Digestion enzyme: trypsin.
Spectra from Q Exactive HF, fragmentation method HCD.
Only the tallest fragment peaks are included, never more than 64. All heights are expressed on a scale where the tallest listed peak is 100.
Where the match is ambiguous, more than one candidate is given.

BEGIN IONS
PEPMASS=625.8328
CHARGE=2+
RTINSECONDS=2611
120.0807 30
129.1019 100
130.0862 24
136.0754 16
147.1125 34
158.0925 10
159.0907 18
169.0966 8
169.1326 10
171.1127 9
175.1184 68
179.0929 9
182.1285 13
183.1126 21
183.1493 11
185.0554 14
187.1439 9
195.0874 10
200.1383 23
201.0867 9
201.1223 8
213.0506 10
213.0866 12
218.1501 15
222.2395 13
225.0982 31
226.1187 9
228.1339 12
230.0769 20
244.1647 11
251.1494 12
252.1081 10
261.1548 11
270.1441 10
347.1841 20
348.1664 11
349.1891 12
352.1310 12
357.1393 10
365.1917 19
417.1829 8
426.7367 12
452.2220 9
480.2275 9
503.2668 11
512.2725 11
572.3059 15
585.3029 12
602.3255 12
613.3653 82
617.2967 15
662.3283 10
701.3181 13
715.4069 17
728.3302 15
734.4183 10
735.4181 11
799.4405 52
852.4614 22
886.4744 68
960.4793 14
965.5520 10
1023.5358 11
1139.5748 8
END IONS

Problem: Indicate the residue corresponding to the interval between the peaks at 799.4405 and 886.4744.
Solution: The gap is 87.0339, which matches serine (S), residue mass 87.0320.

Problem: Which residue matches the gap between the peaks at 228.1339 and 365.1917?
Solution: Subtraction gives 137.0578, which matches the residue mass of histidine (H) (137.0589).

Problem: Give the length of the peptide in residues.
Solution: It has 10 residues.

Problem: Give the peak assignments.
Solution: 175.12 (y1 +R), 613.37 (y5), 799.44 (y6 +W), 886.47 (y7 +S), 1023.54 (y8 +H), 512.27 (y8^2+), 228.13 (b2 +LN), 365.19 (b3 +H), 452.22 (b4 +S), 158.09 (y1-NH3), 503.27 (y8-H2O^2+), 347.18 (b3-H2O), 348.17 (b3-NH3), 200.14 (a2), 159.09 (W immonium)

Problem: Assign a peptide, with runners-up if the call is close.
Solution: LNHSWPIVER (firm)

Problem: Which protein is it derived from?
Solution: SURP and G-patch domain-containing protein 2 (Sugp2, Q8CH09), residues 623 to 632.

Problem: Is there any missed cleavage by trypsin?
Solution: The peptide contains none.

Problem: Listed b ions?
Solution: b2, b3 and b4.